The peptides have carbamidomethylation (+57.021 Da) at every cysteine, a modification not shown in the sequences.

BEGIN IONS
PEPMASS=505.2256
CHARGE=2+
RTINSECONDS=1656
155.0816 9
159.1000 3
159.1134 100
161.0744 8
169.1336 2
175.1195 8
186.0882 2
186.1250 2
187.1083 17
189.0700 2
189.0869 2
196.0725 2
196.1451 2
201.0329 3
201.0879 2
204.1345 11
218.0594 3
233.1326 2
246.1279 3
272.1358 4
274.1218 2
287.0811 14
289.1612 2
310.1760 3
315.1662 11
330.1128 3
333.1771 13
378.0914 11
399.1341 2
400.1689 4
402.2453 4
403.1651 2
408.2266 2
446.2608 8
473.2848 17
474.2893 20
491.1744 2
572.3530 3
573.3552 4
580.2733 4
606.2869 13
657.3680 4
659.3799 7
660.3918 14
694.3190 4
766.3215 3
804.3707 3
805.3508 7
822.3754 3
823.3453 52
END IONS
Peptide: SVGCCIEGK
Confidence: 0.99
Mods: only the fixed ones
Molecular formula: C39H68N12O15S2
Mass error: -0.2 ppm
Cleavages seen: 6 of 8
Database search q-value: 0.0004
Protein: Uncharacterized protein (THAPS_23510, B5YN99)
Location: 225-233
Measured neutral mass: 1008.437 Da
Peak assignments:
* 204.1345 = y2 +GK
* 333.1771 = y3 +E
* 446.2608 = y4 +I
* 606.2869 = y5 +C
* 766.3215 = y6 +C
* 823.3453 = y7 +G
* 187.1083 = b2 +SV
* 186.1250 = y2-H2O
* 315.1662 = y3-H2O
* 159.1134 = a2
* 218.0594 = int. GC
* 246.1279 = int. CI-CO
* 274.1218 = int. CI
* 378.0914 = int. GCC
* 403.1651 = int. CIE
* 491.1744 = int. GCCI

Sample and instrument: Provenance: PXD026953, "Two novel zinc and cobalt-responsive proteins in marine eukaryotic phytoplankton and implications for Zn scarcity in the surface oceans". Sample conditions: organism: Thalassiosira pseudonana; strain: CCMP1335; material: whole cells; treatment: cobalt added (no zinc); time: log phase; medium: EDTA-buffered trace metal seawater medium. The protease used was trypsin. Note that the instrument was Q Exactive.